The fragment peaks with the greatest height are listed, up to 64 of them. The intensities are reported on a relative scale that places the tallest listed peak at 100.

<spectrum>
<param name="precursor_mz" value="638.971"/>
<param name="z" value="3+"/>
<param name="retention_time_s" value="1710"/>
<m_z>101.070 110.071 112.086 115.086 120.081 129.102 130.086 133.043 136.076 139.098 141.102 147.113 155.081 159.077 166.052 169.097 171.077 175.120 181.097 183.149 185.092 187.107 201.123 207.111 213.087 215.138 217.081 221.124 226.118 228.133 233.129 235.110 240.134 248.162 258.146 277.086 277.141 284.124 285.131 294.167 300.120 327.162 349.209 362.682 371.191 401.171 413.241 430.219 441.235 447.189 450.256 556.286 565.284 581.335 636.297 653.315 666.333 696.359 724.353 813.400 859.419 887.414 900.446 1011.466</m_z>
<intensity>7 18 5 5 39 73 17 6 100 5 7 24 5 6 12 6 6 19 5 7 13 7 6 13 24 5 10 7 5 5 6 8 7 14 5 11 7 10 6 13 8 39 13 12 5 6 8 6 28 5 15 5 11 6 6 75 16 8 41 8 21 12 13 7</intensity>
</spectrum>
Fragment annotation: 147.113 (y1); 248.162 (y2); 349.209 (y3); 450.256 (y4); 565.284 (y5); 666.333 (y6); 813.400 (y7); 294.167 (b2); 441.235 (b3); 221.124 (b3^2+); 653.315 (b5); 327.162 (b5^2+); 724.353 (b6); 362.682 (b6^2+); 887.414 (b7); 129.102 (y1-H2O); 130.086 (y1-NH3); 1011.466 (y9-NH3); 277.141 (b2-NH3); 636.297 (b5-NH3); 413.241 (a3); 696.359 (a6); 859.419 (a7); 185.092 (PD-CO internal); 207.111 (AY-CO internal); 213.087 (PD internal); 217.081 (TD internal); 235.110 (AY internal); 284.124 (PDA internal); 447.189 (PDAY internal); 101.070 (immonium Q); 110.071 (immonium H); 112.086 (immonium R-NH3); 120.081 (immonium F); 136.076 (immonium Y)
Top candidate: RHFPDAYQSFTDTTTK
How sure: 0.99
Competing matches: none close
Mods: none | Elemental formula: C85H123N23O28 | Intensity explained: 79% | Backbone bonds with an ion: 12 of 15

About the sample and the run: Sample conditions: run type: standard. Fragmentation method: HCD. Material: synthetic peptides.